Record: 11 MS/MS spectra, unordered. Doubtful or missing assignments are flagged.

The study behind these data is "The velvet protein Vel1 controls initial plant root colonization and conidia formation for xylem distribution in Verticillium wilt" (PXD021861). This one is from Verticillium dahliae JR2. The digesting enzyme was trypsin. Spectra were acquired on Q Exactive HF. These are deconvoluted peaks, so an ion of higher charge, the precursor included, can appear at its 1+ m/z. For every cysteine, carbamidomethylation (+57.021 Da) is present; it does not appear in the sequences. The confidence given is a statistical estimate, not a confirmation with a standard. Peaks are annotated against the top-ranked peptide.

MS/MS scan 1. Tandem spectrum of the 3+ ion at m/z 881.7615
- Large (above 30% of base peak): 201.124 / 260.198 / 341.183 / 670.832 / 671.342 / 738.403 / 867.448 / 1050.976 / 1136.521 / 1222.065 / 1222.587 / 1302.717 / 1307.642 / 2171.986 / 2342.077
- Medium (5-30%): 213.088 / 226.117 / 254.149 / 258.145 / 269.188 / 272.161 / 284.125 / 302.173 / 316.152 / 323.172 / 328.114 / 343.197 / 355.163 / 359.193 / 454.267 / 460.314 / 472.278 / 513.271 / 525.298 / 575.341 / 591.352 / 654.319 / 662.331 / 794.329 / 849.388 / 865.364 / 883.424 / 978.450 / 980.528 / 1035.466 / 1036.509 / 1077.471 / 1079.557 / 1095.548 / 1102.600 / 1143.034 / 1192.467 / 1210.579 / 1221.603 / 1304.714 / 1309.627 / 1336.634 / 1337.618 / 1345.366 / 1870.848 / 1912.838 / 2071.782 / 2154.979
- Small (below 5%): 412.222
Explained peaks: 1307.642 (y11), 2171.986 (y19), 2342.077 (y21), 201.124 (b2), 867.448 (y7), 341.183 (b4-H2O), 260.198 (y2), 738.403 (y6), 1050.976 (y18^2+), 1222.065 (y22^2+), 460.314 (y4), 1336.634 (b13), 980.528 (y8), 272.161 (int. LTG), 328.114 (int. DPD), 2154.979 (y19-NH3), 302.173 (b3), 654.319 (y11^2+), 575.341 (y5), 359.193 (b4), 1210.579 (y10), 454.267 (b5-H2O), 1095.548 (y9), 1036.509 (b10), 316.152 (int. DSI), 525.298 (b6-H2O), 254.149 (int. LTG-H2O), 213.088 (int. DP), 472.278 (b5), 343.197 (int. TGLA), 1143.034 (y20^2+), 1221.603 (b12)
Plausible peptides:
1) SLTGLATELQANDPDDIEYDSIIK with a sodium ion in place of a proton (+21.982 Da) (unlocalised) (probable)

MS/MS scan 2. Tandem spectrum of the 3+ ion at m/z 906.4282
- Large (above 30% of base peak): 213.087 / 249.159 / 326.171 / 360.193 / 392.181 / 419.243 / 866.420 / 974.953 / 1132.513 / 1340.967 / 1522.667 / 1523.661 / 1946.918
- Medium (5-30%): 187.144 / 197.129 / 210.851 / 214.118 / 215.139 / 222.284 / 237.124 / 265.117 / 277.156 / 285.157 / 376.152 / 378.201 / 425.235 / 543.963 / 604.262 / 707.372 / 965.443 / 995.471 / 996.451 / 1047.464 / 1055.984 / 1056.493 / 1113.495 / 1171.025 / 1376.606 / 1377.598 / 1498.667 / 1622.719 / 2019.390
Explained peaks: 1523.661 (y12), 1132.513 (y9), 866.420 (b7), 326.171 (int. PDL), 360.193 (b3-H2O), 213.087 (int. PD), 392.181 (int. YLD), 249.159 (int. YL-CO), 419.243 (y3), 1056.493 (y17^2+ 13C), 215.139 (b2), 995.471 (y8), 237.124 (int. TY-CO), 187.144 (a2), 277.156 (int. YL), 1055.984 (y17^2+), 265.117 (int. TY), 1622.719 (y13), 1377.598 (y11 13C), 1376.606 (y11), 197.129 (b2-H2O), 965.443 (y16-H2O^2+), 1113.495 (y18^2+), 378.201 (b3), 1047.464 (y17-NH3^2+), 376.152 (int. DYP)
Plausible peptides:
1) ITYLDYPDLVFN[+0.9840]EHESTQMPFR as its M+1 isotope (probable)
Mods: deamidation on N12
Theoretical neutral mass: 2715.2527 Da
Share of listed intensity explained: 70%

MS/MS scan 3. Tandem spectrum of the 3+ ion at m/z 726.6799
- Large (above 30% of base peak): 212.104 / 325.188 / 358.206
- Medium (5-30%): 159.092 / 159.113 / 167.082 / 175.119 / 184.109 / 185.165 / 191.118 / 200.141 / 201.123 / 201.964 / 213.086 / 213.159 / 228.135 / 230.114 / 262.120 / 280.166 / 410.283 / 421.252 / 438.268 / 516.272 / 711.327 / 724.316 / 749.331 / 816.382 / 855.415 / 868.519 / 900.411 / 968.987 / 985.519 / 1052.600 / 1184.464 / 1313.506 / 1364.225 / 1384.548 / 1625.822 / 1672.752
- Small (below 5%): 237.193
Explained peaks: 358.206 (y3), 1384.548 (y12), 159.092 (imm. W), 1184.464 (y10), 516.272 (y5), 1313.506 (y11), 724.316 (y7), 438.268 (int. PNIL)
Plausible peptides:
1) GSPNILVLAECWNADGTPNK with a sodium ion in place of a proton (+21.982 Da); the site is not settled (possible)

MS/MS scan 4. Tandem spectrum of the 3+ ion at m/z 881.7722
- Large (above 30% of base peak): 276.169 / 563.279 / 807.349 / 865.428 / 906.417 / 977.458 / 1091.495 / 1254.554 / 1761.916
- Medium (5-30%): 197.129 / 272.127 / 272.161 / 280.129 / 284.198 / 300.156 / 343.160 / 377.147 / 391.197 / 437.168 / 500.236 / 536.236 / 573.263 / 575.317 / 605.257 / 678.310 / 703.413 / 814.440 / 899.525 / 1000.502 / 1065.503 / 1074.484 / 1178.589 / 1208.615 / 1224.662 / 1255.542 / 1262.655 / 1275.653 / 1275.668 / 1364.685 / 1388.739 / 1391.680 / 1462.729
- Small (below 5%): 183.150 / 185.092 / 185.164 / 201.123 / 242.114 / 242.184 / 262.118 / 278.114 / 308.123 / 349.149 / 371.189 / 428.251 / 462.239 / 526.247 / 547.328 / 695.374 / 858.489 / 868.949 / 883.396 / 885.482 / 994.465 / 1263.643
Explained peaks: 807.349 (y7), 1091.495 (y10), 906.417 (y8), 977.458 (y9), 563.279 (y5), 1254.554 (y11), 276.169 (b2), 678.310 (y6), 300.156 (int. DAL), 1388.739 (b12), 573.263 (int. PVFND), 575.317 (b5), 1275.668 (b11), 703.413 (b6), 377.147 (int. FND), 391.197 (b3), 1074.484 (y10-NH3), 197.129 (int. PV), 343.160 (int. NDL), 899.525 (b8), 462.239 (b4), 262.118 (int. FN), 349.149 (int. YNA), 428.251 (int. KDAL), 242.184 (int. LK), 278.114 (int. YN), 868.949 (b15^2+)
Plausible peptides:
1) FKDALKPVFNDLYNAVEDGTETR as its M+1 isotope (confident)
Mods: none
Theoretical neutral mass: 2641.3024 Da
Share of listed intensity explained: 64%

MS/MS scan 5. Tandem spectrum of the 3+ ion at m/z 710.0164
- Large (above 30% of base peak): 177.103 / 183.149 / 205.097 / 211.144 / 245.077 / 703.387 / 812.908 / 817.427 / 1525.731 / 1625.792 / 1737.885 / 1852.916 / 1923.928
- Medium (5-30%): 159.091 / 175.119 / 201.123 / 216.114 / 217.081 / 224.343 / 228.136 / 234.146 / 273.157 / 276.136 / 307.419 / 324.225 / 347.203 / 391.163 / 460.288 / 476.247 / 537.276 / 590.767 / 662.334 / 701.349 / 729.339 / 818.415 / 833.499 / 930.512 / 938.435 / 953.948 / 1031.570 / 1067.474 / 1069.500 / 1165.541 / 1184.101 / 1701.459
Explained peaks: 177.103 (a2), 1525.731 (y15), 812.908 (y16^2+), 1852.916 (b19), 1923.928 (y19), 205.097 (b2), 1737.885 (y17), 817.427 (y7), 703.387 (y6), 175.119 (y1), 391.163 (b4), 276.136 (b3), 1031.570 (y9), 930.512 (y8), 953.948 (y19-NH3^2+), 460.288 (y4), 347.203 (y3), 159.091 (imm. W), 228.136 (int. LN)
Plausible peptides:
1) GFADLVSDAGAATLNGWLATR with a sodium ion in place of a proton (+21.982 Da); the site is not settled (probable)

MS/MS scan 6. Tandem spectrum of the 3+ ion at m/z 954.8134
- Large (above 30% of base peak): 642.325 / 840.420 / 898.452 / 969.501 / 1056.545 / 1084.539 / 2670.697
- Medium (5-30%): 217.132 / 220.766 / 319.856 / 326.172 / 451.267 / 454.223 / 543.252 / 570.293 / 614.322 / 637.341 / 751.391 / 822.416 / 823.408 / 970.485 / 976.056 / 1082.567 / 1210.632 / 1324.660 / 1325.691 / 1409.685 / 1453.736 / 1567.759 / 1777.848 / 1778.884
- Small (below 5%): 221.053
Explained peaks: 1084.539 (b10), 969.501 (y7), 840.420 (b8), 898.452 (y6), 642.325 (b6), 1056.545 (a10), 1082.567 (y8), 543.252 (b5), 1567.759 (y12), 1210.632 (y9), 1324.660 (y10), 637.341 (y4), 823.408 (b8-NH3), 751.391 (y5), 326.172 (int. EVP), 1409.685 (b13), 451.267 (y3), 614.322 (a6), 570.293 (int. PFPID), 822.416 (b8-H2O)
Plausible peptides:
1) RGEAEVPTPFPIDQNQLAFNWYLR as its M+1 isotope (likely)
2) RGEAEVPTPFPIDQN[+0.9840]QLAFNWYLR (unlikely)
3) RGEAEVPTPFPIDQ[+0.9840]NQLAFNWYLR (unlikely)
Either deamidation, or the instrument picked a heavier isotope.

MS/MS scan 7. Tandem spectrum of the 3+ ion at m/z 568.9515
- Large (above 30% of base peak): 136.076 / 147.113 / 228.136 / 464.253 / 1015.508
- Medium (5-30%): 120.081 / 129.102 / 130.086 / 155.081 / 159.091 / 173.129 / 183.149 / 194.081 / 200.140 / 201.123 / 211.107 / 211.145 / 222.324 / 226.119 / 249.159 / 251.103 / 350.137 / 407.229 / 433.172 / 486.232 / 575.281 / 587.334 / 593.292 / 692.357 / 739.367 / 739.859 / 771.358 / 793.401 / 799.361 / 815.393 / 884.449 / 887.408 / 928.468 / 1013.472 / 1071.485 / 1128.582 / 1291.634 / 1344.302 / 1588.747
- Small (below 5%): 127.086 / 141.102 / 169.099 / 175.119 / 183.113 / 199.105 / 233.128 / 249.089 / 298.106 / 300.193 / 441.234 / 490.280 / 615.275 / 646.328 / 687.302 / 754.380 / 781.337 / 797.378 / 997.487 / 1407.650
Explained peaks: none made
Plausible peptides: no reliable match

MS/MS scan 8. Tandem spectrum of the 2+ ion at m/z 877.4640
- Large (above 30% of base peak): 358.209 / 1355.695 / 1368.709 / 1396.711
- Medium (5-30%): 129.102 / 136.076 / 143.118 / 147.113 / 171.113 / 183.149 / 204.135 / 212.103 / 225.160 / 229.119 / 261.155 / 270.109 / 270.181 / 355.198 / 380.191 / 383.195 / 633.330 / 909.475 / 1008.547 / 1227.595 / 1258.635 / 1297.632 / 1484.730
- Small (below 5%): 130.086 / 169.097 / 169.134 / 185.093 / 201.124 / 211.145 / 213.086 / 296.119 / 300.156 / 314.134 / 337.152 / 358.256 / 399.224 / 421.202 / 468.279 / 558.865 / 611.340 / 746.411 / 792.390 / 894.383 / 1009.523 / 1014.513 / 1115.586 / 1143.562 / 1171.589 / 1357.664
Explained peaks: none made
Plausible peptides: unknown

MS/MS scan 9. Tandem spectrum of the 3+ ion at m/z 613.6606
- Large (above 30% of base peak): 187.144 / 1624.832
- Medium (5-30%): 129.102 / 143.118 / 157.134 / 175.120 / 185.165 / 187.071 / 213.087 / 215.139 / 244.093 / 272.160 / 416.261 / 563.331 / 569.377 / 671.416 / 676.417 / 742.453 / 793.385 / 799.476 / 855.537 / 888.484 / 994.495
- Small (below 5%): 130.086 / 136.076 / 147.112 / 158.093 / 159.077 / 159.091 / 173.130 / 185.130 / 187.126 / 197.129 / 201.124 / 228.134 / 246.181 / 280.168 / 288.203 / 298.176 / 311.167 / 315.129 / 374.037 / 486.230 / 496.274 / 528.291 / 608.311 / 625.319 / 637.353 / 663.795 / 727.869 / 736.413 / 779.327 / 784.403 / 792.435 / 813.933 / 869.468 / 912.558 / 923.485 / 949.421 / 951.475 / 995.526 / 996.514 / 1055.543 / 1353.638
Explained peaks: 187.144 (a2), 1624.832 (y15), 676.417 (y6), 563.331 (y5), 175.120 (y1), 215.139 (b2), 416.261 (y4), 157.134 (int. AI-CO), 213.087 (int. PD), 272.160 (b3), 951.475 (b9), 923.485 (a9), 727.869 (y13^2+), 869.468 (y16^2+), 784.403 (y14^2+), 197.129 (b2-H2O), 158.093 (y1-NH3), 201.124 (int. LS), 159.077 (int. SA), 185.130 (int. AI), 173.130 (int. LS-CO), 288.203 (y2)
Plausible peptides:
1) TIGLSAEKEPDIFGAIR plus a sodium ion in place of a proton (+21.982 Da), site not determined (probable)

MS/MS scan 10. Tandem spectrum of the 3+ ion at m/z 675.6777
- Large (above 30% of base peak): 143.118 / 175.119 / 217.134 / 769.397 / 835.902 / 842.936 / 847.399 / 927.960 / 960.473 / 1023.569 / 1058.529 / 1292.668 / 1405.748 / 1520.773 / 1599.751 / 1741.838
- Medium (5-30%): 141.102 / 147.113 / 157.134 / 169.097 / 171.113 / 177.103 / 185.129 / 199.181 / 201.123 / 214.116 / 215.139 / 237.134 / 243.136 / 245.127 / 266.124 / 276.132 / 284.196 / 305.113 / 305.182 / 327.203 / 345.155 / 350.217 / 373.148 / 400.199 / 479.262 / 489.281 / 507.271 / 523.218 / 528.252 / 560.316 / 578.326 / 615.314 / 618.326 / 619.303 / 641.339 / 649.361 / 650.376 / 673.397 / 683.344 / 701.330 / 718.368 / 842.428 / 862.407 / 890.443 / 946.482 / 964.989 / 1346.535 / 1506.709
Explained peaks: 1058.529 (y9), 649.361 (b6), 578.326 (b5), 479.262 (b4), 350.217 (b3), 615.314 (y5), 890.443 (y7), 305.182 (y3), 237.134 (b2), 147.113 (y1), 560.316 (b5-H2O)
Plausible peptides:
1) VHLEVASTEPAFQFYTGK as its M+1 isotope (probable)
Mods: none
Theoretical neutral mass: 2023.0051 Da
Share of listed intensity explained: 15%

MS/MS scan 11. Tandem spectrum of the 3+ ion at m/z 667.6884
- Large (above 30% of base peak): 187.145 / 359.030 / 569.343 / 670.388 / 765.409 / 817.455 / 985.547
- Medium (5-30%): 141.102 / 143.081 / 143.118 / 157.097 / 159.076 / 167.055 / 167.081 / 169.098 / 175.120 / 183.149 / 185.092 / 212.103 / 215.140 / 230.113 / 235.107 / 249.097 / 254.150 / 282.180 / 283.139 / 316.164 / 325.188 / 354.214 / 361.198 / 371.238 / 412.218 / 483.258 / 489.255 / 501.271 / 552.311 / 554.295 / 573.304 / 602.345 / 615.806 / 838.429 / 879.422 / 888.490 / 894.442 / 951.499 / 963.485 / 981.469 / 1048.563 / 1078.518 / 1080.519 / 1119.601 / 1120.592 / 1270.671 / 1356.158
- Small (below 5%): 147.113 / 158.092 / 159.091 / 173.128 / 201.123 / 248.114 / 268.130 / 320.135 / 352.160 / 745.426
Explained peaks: 569.343 (y5), 985.547 (y9), 817.455 (y7), 670.388 (y6), 175.120 (y1), 888.490 (y8), 143.081 (b2), 283.139 (b4-H2O), 1270.671 (y12), 371.238 (y3), 230.113 (int. AAS), 212.103 (int. AAS-H2O), 483.258 (b6-H2O), 354.214 (y3-NH3), 501.271 (b6), 552.311 (y5-NH3), 554.295 (b7-H2O), 316.164 (int. PAF), 158.092 (y1-NH3)
Plausible peptides:
1) AAASLSAASPSTPAFTPTPVR as its M+1 isotope (confident)
Mods: none
Theoretical neutral mass: 1999.0375 Da
Share of listed intensity explained: 41%